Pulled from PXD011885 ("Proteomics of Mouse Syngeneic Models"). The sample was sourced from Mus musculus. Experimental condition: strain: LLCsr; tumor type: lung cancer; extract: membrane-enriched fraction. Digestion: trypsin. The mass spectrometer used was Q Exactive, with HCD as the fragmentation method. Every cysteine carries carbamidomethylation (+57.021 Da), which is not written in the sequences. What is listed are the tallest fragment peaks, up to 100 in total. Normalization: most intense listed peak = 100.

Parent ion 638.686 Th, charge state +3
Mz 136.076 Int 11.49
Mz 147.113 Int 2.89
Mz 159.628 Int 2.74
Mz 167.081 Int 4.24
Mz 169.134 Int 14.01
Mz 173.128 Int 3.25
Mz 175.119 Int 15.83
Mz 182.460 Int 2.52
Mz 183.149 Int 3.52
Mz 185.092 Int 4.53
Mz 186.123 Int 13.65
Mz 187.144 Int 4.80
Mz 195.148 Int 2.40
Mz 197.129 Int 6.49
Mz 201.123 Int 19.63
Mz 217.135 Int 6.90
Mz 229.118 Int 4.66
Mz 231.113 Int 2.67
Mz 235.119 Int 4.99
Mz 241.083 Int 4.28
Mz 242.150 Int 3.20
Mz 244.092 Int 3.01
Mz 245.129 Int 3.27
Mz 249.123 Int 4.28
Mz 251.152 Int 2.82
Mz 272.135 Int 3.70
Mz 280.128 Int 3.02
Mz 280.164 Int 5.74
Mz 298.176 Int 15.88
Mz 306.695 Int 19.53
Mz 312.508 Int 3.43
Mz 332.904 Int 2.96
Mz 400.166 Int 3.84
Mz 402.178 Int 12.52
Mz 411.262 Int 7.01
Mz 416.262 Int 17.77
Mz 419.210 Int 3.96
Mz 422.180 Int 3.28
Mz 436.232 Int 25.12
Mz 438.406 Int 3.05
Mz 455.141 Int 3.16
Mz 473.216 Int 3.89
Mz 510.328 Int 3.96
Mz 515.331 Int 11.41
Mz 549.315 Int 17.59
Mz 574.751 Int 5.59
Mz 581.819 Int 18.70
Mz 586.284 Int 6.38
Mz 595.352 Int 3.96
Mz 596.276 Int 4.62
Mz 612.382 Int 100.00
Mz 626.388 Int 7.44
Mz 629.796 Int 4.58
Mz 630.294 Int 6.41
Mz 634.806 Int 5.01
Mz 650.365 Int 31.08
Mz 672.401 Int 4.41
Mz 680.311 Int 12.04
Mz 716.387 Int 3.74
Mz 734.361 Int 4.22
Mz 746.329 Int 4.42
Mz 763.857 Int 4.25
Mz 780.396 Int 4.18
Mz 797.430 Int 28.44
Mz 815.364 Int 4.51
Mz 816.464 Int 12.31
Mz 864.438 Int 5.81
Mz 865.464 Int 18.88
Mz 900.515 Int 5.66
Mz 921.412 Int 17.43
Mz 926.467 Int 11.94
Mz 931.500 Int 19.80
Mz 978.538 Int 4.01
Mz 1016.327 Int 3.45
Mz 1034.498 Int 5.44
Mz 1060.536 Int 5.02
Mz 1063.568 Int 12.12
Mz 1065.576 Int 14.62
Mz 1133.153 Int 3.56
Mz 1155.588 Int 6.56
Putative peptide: SKPVTIVEEN(+0.98)GFPVLQR, probability 0.98
PTMs: deamidation on N10 | Elemental formula: C86H140N22O27 | Calculated monoisotopic mass: 1913.0258 Da
Peak annotations: y(1) 175.119 | internal PVT-18 280.164 | internal PVT 298.176 | y(5)^2+ 306.695 | internal PVTI 411.262 | y(3) 416.262 | internal PVTIV 510.328 | y(4) 515.331 | y(5)-17 595.352 | y(5) 612.382 | b(6) 626.388 | b(15)-18^2+ 797.430 | y(8) 931.500 | y(9) 1060.536 | b(11) 1155.588